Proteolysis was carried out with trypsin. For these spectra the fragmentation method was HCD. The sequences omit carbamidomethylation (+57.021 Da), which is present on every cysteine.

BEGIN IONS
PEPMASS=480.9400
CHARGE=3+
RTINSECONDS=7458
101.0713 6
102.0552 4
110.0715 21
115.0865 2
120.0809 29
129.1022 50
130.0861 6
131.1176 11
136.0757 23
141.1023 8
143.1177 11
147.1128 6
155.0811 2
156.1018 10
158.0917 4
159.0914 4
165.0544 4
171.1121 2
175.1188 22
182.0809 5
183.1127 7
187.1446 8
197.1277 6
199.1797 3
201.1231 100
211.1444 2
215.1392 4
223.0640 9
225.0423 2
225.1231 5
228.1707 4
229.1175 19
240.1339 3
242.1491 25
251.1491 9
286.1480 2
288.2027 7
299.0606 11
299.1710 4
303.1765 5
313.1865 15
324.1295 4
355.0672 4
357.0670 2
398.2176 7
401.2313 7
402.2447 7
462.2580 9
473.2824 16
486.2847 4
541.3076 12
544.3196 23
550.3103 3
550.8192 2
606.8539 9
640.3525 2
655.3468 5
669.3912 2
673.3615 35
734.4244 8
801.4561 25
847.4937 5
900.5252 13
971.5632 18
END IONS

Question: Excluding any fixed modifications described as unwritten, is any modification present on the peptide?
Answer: Nope.

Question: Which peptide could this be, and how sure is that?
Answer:
1. DILQAVKEAAVQR | 0.90

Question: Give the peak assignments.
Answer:
y1: 175.1188
y2: 303.1765
y3: 402.2447
y4: 473.2824
y5: 544.3196
y6: 673.3615
y7: 801.4561
y7^2: 401.2313
y8: 900.5252
y9: 971.5632
y9^2: 486.2847
y10^2: 550.3103
y11^2: 606.8539
b2: 229.1175
y1-NH3: 158.0917
y2-NH3: 286.1480
y6-H2O: 655.3468
a2: 201.1231
AV-CO internal: 143.1177
AV internal: 171.1121
VK internal: 228.1707
LQ internal: 242.1491
QAV internal: 299.1710
LQA internal: 313.1865
imm Q: 101.0713
imm E: 102.0552

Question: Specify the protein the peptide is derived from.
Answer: Protein Niban 2 (NIBAN2, Q96TA1), residues 548 to 560.

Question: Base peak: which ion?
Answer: The peak at m/z 201.1231 is a2: the first 2 residues (DI), charge 1+, minus CO.

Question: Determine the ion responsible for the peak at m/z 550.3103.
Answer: The ion y10^2 gives the peak at m/z 550.3103; it corresponds to the last 10 residues (QAVKEAAVQR), charge 2+.

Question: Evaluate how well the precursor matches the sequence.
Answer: The calculated m/z equals 480.9438; accordingly, the error equals -7.9 ppm.